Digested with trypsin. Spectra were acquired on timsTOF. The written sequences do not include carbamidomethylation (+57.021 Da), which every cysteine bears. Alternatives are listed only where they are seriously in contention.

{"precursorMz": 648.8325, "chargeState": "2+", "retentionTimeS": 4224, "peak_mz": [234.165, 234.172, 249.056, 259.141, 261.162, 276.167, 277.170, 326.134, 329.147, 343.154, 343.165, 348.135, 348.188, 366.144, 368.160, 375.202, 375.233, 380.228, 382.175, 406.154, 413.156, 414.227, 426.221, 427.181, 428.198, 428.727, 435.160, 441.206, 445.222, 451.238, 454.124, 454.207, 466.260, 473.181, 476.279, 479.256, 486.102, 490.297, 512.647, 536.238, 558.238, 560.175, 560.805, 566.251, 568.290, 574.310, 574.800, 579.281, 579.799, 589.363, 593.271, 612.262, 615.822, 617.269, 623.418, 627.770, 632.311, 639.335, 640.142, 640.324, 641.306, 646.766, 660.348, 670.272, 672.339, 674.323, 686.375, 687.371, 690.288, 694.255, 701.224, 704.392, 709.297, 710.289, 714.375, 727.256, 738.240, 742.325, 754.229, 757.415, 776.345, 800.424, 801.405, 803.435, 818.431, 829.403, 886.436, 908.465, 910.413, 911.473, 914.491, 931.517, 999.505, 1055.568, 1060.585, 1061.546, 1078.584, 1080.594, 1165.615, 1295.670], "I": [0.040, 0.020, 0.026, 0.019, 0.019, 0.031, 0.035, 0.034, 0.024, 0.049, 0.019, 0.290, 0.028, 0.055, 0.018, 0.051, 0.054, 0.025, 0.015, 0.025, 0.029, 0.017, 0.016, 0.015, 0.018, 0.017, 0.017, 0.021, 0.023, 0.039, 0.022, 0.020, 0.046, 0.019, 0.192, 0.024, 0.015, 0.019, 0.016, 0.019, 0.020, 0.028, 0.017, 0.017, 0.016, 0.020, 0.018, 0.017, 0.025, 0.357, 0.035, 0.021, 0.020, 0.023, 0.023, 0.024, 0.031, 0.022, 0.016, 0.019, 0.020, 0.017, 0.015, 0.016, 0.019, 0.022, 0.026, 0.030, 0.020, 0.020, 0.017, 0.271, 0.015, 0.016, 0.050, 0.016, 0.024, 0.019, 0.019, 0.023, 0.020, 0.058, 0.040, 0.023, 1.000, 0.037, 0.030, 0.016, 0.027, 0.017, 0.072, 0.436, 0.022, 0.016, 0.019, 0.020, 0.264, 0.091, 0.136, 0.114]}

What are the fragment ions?
ion	m/z
y2-NH3	259.141
y2	276.167
b3-H2O	348.135
internal-SFL	348.188
b3	366.144
internal-FLN	375.202
y3	375.233
y8++	466.260
y4	476.279
y10-H2O++	574.310
y10-NH3++	574.800
y5	589.363
b5	593.271
p-NH3++	640.324
y6-H2O	686.375
y6-NH3	687.371
b6-H2O	690.288
y6	704.392
y7-H2O	800.424
y7-NH3	801.405
y7	818.431
y8-NH3	914.491
y8	931.517
y9-NH3	1061.546
y9	1078.584
y10	1165.615

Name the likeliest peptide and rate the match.
MSFLNDLTVTR 0.99

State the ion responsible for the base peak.
The peak at m/z 818.431 belongs to y7, i.e. the last 7 residues (NDLTVTR), charge 1+.

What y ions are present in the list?
y2, y3, y4, y5, y6, y7, y8, y9 and y10.

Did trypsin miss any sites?
The peptide contains none.